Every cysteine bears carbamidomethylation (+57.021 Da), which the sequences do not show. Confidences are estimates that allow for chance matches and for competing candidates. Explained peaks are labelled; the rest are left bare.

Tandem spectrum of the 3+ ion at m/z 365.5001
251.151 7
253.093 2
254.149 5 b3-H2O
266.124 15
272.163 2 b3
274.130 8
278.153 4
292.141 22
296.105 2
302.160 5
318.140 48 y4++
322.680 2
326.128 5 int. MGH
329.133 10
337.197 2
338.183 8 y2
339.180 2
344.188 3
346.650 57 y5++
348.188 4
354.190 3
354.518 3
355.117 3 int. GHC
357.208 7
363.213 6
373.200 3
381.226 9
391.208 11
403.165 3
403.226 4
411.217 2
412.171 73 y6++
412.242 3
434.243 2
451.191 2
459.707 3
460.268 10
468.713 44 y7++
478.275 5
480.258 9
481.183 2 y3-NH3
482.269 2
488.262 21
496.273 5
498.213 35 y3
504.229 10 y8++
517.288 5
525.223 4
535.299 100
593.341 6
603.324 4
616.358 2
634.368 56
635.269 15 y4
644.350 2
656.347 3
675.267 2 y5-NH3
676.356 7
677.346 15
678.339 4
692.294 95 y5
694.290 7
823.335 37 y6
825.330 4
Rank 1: SALMGHCYR (confidence 0.99)
Modified residues: only the fixed ones; Elemental formula: C45H71N15O13S2; Cleavages seen: 7 of 8; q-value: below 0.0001; Protein: RNA polymerase sigma-70 factor, ECF subfamily (MXAN_6058, Q1CZI0); Organism: Myxococcus xanthus; Measured neutral mass: 1093.478 Da

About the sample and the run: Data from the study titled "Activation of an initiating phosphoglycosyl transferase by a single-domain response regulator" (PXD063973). The sample was prepared from Myxococcus xanthus DK 1622. Recorded for this sample: strain: DK1622 background; material: cells. Digestion enzyme: trypsin. Measured on Orbitrap Exploris 480 (HCD).